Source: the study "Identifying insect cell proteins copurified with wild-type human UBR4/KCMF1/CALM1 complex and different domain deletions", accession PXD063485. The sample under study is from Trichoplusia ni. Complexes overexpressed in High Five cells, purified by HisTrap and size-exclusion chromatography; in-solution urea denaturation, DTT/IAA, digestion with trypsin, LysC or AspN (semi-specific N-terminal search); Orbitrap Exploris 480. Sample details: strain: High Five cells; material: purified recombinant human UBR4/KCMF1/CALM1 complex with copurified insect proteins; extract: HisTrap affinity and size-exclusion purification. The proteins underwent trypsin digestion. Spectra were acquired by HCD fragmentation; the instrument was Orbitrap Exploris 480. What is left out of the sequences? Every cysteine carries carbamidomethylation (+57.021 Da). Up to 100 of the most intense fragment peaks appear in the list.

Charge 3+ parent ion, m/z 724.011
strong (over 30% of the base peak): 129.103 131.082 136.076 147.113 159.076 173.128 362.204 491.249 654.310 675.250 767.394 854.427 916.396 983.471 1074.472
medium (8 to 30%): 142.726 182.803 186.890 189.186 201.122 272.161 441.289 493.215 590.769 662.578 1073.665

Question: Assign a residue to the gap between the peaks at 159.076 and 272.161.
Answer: Observed 113.085, residue mass 113.084, matched to leucine or isoleucine (L/I).

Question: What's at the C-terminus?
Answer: Lysine, written K.

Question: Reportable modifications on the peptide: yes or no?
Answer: No.

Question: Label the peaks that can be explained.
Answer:
147.113: y1 +K
362.204: y3 +NT
491.249: y4 +E
654.310: y5 +Y
767.394: y6 +L
854.427: y7 +S
983.471: y8 +E
159.076: b2 +SA
272.161: b3 +L
1074.472: b9
129.103: y1-H2O
131.082: a2
173.128: int SL-CO
201.122: int SL
136.076: immonium Y

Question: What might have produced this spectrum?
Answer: SALQQRCDDLESLYENTK - 99%

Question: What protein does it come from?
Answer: Protein bicaudal D isoform X1 (LOC113503376, A0A7E5WK65), residues 47 to 64.